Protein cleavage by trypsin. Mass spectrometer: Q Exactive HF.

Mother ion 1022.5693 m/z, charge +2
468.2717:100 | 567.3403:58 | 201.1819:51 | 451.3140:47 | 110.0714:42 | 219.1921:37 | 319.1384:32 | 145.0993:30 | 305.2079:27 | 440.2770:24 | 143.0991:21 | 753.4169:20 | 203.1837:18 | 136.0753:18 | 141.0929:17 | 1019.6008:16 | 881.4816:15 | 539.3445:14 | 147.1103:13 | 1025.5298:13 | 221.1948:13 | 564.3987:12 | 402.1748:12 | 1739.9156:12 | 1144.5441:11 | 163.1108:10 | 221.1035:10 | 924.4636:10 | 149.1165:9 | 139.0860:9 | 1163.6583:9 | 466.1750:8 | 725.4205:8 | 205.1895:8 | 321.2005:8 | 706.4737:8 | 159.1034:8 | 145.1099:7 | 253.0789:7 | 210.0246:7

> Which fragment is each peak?
451.3140 [y1], 564.3987 [y2], 706.4737 [y4], 1019.6008 [y7], 1163.6583 [y9], 468.2717 [b1], 567.3403 [b2], 753.4169 [b3], 881.4816 [b4], 1025.5298 [b6], 440.2770 [a1], 539.3445 [a2], 725.4205 [a3], 136.0753 [immonium Y]

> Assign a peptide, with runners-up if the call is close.
1. [iTRAQ8plex]-YVWQGSPSEAALK[iTRAQ8plex], probability 99%

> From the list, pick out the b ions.
b1, b2, b3, b4 and b6.

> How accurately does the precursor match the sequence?
The calculated value is m/z 1022.5698, and the resulting error is -0.5 ppm.

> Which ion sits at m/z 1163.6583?
Assignment for m/z 1163.6583: y9, i.e. the last 9 residues (GSPSEAALK), charge 1+.

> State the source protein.
Small ribosomal subunit protein mS35 mitochondrial conserved domain-containing protein (C7M84_007287, A0A3R7PQU7), residues 276 to 288.